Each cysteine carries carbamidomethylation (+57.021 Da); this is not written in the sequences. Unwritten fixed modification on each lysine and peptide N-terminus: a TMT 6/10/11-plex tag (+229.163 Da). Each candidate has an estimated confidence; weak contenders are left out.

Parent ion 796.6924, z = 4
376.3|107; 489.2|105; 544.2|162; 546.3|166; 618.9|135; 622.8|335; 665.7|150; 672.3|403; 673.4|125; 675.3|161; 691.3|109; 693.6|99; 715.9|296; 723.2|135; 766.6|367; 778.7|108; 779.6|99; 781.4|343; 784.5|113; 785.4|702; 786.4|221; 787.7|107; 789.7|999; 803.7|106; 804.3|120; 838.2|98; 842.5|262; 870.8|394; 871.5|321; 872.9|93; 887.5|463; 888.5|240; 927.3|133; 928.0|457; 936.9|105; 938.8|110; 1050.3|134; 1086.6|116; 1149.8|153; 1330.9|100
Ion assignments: 376.3 y1 | 489.2 y2 | 546.3 y3 | 618.9 y12+++ | 622.8 y7++ | 665.7 b10++ | 672.3 b4 | 673.4 b4 iso1 | 675.3 y4 | 715.9 y9++ | 781.4 y16+++ | 785.4 b5 | 786.4 b5 iso1 | 789.7 y10++ | 804.3 b12++ | 838.2 y18+++ | 842.5 b6 | 870.8 y11++ | 887.5 y6 | 888.5 y6 iso1 | 928.0 y12++ | 1086.6 b8
Proposed sequence: VDEVLGPFN[Deamidated]ELYFSVKPDEGIK [0.85]; something unlisted [0.15]
Formula: C140[13C]12H234N27[15N]3O43
Error: +1.4 ppm
Share of listed intensity explained: 71%
Protein: H/ACA ribonucleoprotein complex subunit (PAPYR_1175, A0ABQ8USB6)

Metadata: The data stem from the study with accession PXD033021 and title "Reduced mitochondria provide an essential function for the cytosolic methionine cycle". Sample: Paratrimastix pyriformis. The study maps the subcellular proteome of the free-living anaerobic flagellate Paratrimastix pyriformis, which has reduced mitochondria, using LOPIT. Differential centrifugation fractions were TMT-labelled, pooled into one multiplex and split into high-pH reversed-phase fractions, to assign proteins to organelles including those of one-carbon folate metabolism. Recorded for this sample: material: cells; tmt channels: differential centrifugation subcellular fractions (LOPIT). Proteins were subjected to digestion with trypsin. Mass spectrometer Orbitrap Fusion, fragmentation CID. Fragment masses are of low resolution, good to about 0.5 m/z.